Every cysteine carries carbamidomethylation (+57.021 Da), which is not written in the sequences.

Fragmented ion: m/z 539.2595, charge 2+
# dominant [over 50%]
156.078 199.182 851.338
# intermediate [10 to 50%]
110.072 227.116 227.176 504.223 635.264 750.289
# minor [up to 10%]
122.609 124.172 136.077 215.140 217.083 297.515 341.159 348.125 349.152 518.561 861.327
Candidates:
#1 LLTDMYNAH	99%
Mods: none; Calculated monoisotopic mass: 1076.4961 Da; Precursor mass error: +7.8 ppm; Protein: Pseudouridylate synthase TRUB2, mitochondrial (TRUB2, O95900); Position in protein: 115-123; Measured neutral mass: 1076.504 Da
Explained peaks:
110.072: immonium H
136.077: immonium Y
156.078: y1
199.182: a2
215.140: internal LT
217.083: internal TD
227.116: y2
227.176: b2
341.159: y3
348.125: internal TDM
349.152: internal YNA
504.223: y4
635.264: y5
750.289: y6
851.338: y7

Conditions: The sample is from Homo sapiens. The technique used to fragment the peptides was HCD.